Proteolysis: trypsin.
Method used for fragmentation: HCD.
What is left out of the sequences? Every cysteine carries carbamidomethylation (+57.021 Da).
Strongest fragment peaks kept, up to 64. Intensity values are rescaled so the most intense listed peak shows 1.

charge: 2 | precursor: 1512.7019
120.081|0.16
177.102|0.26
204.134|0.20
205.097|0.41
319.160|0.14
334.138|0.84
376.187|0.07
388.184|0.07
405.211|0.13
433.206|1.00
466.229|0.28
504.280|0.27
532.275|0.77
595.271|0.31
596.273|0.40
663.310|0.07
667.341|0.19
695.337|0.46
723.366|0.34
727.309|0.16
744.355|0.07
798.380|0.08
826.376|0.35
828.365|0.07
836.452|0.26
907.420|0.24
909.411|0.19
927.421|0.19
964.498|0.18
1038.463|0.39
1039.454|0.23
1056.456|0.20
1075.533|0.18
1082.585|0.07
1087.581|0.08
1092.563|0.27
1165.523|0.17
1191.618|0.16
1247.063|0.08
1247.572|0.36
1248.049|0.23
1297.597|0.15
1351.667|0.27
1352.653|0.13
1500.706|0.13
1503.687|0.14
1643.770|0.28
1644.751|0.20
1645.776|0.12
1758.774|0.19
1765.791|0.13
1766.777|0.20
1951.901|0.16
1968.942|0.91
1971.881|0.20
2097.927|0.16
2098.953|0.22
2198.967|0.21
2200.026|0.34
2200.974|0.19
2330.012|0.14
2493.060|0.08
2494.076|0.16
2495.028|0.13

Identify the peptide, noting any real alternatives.
1. GFEVVYMTEPIDEYCVQQLKEFDGK (0.99)

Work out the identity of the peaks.
b4 at 433.206, y16 at 1968.942, b3 at 334.138, b5 at 532.275, b6 at 695.337, b2 at 205.097, b9-H2O at 1038.463, b7 at 826.376, y6 at 723.366, y5 at 595.271, y13 at 1643.770, y4 at 466.229, y9 at 1092.563, y11 at 1351.667, a5 at 504.280, a2 at 177.102, y7 at 836.452, b9 at 1056.456, y2 at 204.134, y14 at 1758.774, b8 at 927.421, b8-H2O at 909.411, a6 at 667.341, y8 at 964.498, y9-NH3 at 1075.533, y19(2+) at 1165.523, y16-NH3 at 1951.901, imm F at 120.081, y10 at 1191.618, prec-H2O(2+) at 1503.687, y3 at 319.160, a4 at 405.211, a7 at 798.380, y20(2+) at 1247.063, internal FEV at 376.187

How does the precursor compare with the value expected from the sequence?
Since the calculated m/z is 1512.7039, the error works out to -1.3 ppm.

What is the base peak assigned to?
At m/z 433.206 the ion is b4, which denotes the first 4 residues (GFEV), charge 1+.

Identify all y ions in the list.
y2, y3, y4, y5, y6, y7, y8, y9, y10, y11, y13, y14, y16, y19 and y20.

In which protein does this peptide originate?
Heat shock protein HSP 90-beta (HSP90AB1, P08238), residues 507 to 531 (not unique: other genes encoding it, 1).